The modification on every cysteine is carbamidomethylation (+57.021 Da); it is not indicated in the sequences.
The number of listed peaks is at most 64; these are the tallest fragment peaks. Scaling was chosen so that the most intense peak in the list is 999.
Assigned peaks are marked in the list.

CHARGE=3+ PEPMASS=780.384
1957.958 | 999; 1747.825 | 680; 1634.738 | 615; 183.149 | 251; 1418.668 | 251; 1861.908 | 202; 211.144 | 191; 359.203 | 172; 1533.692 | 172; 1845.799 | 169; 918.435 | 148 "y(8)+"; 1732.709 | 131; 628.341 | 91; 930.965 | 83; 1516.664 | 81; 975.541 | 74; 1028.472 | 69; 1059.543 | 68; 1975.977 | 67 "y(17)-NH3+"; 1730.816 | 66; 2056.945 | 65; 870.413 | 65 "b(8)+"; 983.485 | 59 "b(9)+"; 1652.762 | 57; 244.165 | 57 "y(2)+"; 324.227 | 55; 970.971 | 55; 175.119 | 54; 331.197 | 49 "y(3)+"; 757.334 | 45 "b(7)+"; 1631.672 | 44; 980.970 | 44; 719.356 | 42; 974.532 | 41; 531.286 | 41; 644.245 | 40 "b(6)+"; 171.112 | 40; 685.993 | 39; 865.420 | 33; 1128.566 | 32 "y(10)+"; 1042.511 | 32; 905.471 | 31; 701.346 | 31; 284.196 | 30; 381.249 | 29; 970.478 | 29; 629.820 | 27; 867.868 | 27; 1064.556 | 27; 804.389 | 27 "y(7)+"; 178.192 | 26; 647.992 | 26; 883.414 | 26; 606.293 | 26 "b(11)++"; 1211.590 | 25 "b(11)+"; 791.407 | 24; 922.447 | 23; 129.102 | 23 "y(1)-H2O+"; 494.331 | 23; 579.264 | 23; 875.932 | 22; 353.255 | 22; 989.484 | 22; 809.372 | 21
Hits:
#1 TSSACHILINNPINACELSPK (90%)
Modified residues: only the fixed ones
Calculated mass: 2338.1410 Da
Share of listed intensity explained: 11%
Backbone bonds with an ion: 9 of 20
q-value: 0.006
Precursor neutral mass: 2338.130 Da
Residues whose order the peaks leave open: T1-H6, P12-I13, A15-L18, P20-K21

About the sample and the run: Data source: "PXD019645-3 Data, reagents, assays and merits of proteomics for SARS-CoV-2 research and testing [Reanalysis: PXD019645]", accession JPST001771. Experimental condition: material: cells. Proteolysis was carried out with trypsin. Instrument: Orbitrap Fusion Lumos.